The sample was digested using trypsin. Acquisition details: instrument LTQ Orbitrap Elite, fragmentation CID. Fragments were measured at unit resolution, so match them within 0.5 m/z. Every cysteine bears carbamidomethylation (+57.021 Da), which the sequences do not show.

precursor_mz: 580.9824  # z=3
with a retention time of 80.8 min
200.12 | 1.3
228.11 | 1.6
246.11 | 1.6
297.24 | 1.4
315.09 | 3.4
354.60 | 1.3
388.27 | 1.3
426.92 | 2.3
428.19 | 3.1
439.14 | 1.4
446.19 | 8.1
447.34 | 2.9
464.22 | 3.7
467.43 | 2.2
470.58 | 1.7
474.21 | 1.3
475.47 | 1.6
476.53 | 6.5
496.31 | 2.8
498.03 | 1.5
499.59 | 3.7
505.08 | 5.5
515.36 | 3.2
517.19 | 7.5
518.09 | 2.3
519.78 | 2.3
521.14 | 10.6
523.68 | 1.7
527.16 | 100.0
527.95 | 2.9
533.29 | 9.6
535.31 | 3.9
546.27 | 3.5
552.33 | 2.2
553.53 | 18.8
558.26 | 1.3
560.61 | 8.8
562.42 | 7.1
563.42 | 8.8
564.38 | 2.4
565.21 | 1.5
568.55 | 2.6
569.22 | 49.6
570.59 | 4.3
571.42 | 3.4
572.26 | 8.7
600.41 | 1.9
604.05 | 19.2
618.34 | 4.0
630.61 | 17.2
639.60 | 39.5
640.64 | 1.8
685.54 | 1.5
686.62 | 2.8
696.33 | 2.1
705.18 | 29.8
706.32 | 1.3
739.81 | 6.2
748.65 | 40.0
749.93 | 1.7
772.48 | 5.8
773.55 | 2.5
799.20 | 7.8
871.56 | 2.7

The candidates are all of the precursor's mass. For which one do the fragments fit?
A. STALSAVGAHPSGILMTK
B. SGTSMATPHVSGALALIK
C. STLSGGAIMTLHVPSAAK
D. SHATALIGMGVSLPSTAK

B; SGTSMATPHVSGALALIK.

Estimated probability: 99%
What each peak is: y16-H2O 3+ = 527.16, y15 2+ = 748.65, y13 2+ = 639.60, y14 2+ = 705.18, y12 2+ = 604.05, y11 2+ = 553.53, y13-H2O 2+ = 630.61, y16 3+ = 533.29, b5-H2O = 446.19, y16 2+ = 799.20, b6-H2O = 517.19, y8 = 772.48, y10 2+ = 505.08, b7-H2O = 618.34, b6 = 535.31, b5 = 464.22, b5-H2O isotope = 447.34, y9 = 871.56, y8 isotope = 773.55, b6-H2O isotope = 518.09